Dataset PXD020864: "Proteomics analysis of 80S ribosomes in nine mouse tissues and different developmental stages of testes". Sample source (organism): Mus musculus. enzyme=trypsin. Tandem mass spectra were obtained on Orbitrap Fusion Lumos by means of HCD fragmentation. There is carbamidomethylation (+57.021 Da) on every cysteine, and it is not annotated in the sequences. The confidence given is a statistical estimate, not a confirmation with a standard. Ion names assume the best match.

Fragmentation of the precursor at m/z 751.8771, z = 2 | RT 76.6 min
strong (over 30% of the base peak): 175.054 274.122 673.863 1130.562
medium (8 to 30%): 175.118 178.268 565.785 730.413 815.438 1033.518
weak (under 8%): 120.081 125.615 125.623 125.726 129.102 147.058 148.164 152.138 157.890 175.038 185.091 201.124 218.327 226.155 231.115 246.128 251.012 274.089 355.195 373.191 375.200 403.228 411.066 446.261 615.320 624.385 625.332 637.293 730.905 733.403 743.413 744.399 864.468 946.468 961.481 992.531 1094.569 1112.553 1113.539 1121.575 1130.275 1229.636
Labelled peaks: y1 = 175.12, y3 = 403.23, y6 = 744.40, y7 = 815.44, y9 = 1033.52, y10 = 1130.56, y10++ = 565.79, y11 = 1229.64, y11++ = 615.32, b1 = 175.05, b2 = 274.12, b3 = 373.19, y10-H2O = 1112.55, y10-NH3 = 1113.54, a1 = 147.06, a2 = 246.13, int(PS) = 185.09
Possible identities:
* (+43.01)-MVVPSMANQVIDR (85%)
Molecular formula: C62H107N19O20S2
Calculated monoisotopic mass: 1501.7381 Da
Mass error: +1.0 ppm
Intensity explained: 63%
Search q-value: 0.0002
Organism: Mus musculus
Observed mass: 1501.740 Da
Order not shown by the fragments: S5-M6, N8-V10, I11-D12